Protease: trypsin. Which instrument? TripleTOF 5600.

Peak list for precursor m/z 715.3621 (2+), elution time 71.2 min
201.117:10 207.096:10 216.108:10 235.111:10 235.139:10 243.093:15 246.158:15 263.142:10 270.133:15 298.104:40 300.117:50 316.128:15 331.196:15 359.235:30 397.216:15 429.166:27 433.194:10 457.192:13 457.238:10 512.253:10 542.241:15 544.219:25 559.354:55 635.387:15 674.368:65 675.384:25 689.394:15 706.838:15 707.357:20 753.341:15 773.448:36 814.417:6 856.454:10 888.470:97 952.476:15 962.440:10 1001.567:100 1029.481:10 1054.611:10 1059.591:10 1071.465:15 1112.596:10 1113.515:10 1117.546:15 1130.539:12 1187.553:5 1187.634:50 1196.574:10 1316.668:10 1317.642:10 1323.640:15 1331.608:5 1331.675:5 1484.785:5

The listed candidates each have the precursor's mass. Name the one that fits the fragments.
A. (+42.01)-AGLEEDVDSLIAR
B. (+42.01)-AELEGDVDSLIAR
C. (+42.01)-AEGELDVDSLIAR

Candidate C, (+42.01)-AEGELDVDSLIAR. Matched b and y ion counts: 8 for A, 10 for B and 13 for C.

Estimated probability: 99%
Peak labels: y9 1001.567, y8 888.470, y6 674.368, y5 559.354, y11 1187.634, b3 300.117, y7 773.448, y3 359.235, b4 429.166, b2 243.093, y2 246.158, b5 542.241, parent-NH3²⁺ 706.838, b10 1071.465, y10-H2O 1112.596, y12 1316.668